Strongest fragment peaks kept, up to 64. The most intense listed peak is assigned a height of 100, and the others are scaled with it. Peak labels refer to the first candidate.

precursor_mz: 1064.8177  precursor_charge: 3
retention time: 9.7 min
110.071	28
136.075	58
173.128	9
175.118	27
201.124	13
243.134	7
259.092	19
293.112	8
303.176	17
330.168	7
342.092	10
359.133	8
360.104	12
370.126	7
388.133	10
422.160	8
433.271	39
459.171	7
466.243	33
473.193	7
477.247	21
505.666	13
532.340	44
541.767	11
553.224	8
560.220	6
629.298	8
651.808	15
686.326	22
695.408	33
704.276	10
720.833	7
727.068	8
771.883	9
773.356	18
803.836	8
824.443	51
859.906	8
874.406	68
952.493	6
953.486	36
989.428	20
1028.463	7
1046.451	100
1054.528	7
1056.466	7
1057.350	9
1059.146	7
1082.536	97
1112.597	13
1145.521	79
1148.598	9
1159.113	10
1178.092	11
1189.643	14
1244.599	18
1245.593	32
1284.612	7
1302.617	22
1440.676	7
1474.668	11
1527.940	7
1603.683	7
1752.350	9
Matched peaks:
175.118: y1 +R
303.176: y2 +Q
466.243: y3 +Y
629.298: y4 +Y
686.326: y5 +G
773.356: y6 +S
874.406: y7 +T
989.428: y8 +D
1046.451: y9 +G
1145.521: y10 +V
1244.599: y11 +V
1603.683: y14 +EDD
433.271: b1 +(+304.21)-Q
532.340: b2 +V
695.408: b3 +Y
824.443: b4 +E
953.486: b5 +E
1082.536: b6 +E
1245.593: b7 +Y
1302.617: b8 +G
1284.612: b8-H2O
1054.528: a6
1059.146: precursor-NH3^3+
173.128: internal-SL-CO
201.124: internal-SL
243.134: internal-LE
259.092: internal-EE
293.112: internal-YE
330.168: internal-SLE
342.092: internal-EDD-H2O
360.104: internal-EDD
370.126: internal-EEE-H2O
388.133: internal-EEE
459.171: internal-EDDV
136.075: immonium Y
Best hit: (+304.21)-QVYEEEYGSSLEDDVVGDTSGYYQR
Match probability: 99%
Not ruled out: none
Mods: a TMTpro tag on the N-terminus | Monoisotopic mass: 3191.4380 Da | Bond coverage: 20 of 24 | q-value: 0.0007 | Protein match: Annexin A5 (ANXA5, P08758) | Neutral mass: 3191.431 Da

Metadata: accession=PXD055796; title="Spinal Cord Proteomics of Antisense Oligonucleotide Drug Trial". The sample is from Homo sapiens. Urea lysis, LysC/trypsin digestion, HLB desalting, TMT labelling with a pooled internal standard per batch, high-pH reversed-phase offline fractionation, nano C18 180-min gradient, data-dependent HCD MS/MS on Orbitrap Astral. Experimental condition: run type: fraction series; material: spinal cord tissue; extract: high-pH reversed-phase peptide fraction; fraction: 24. Digested with trypsin. Spectra were recorded on Orbitrap Astral using HCD fragmentation.